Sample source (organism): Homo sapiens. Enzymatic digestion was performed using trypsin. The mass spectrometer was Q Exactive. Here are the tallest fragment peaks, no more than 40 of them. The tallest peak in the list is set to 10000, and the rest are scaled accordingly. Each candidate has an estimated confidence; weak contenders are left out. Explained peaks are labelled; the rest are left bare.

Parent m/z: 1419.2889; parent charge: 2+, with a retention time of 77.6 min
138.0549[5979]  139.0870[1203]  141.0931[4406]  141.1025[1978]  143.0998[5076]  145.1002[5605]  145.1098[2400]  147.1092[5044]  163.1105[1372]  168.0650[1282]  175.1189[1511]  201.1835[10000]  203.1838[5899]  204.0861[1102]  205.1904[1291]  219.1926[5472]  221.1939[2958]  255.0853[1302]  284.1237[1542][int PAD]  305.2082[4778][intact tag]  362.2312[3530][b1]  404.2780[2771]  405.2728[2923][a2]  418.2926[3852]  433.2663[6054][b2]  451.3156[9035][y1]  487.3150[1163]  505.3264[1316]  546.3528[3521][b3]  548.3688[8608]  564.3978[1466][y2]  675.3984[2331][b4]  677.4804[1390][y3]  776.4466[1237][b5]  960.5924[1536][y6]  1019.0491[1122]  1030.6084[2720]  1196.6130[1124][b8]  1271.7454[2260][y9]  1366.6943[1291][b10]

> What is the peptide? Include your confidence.
(itraq8)-GAIETYQEVASLPDVPADLLK(itraq8), probability 0.99

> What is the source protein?
Aspartyl/asparaginyl beta-hydroxylase (ASPH, Q12797), residues 400 to 420.

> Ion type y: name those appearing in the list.
y1, y2, y3, y6 and y9.

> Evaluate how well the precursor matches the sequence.
The calculated m/z comes out at 1419.2915, for an error of -1.8 ppm.

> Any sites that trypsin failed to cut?
It has none.